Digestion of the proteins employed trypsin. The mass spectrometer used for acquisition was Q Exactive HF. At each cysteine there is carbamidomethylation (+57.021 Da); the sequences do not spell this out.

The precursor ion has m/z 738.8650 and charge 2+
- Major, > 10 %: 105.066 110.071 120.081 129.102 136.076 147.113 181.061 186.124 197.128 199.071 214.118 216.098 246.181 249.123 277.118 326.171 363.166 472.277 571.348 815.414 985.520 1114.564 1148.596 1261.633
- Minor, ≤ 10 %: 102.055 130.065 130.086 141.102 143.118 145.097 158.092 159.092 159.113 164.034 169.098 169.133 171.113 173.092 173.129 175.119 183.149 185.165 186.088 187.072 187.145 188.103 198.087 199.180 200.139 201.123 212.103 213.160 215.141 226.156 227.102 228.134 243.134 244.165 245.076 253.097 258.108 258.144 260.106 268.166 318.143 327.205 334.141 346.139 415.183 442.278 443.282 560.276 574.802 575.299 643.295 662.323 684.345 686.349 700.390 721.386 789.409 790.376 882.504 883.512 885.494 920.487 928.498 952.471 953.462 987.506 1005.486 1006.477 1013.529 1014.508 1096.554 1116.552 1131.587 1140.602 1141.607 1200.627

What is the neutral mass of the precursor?
Using (m/z − 1.00728) × 2, the mass is 1475.715 Da.

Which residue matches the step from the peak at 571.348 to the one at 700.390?
Measured gap 129.042 versus residue mass 129.043: a match to glutamate (E).

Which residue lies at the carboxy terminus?
It is lysine (K).

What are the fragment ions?
147.11 y1
246.18 y2
472.28 y4
571.35 y5
700.39 y6
815.41 y7
928.50 y8
985.52 y9
1114.56 y10
1261.63 y11
216.10 b2
363.17 b3
129.10 y1-18
130.09 y1-17
1096.55 y10-18
686.35 y12-18(2+)
198.09 b2-18
199.07 b2-17
346.14 b3-17
188.10 a2
143.12 GL-28 internal
169.13 VP-28 internal
171.11 GL internal
187.07 EG internal
197.13 VP internal
227.10 PE internal
245.08 DE internal
249.12 FE-28 internal
277.12 FE internal
326.17 EVP internal
334.14 FEG internal
415.18 EGLD internal
102.06 E immonium
120.08 F immonium

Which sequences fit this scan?
SQFEGLDEVPEVK, secure, 99%

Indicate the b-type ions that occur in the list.
b2 and b3.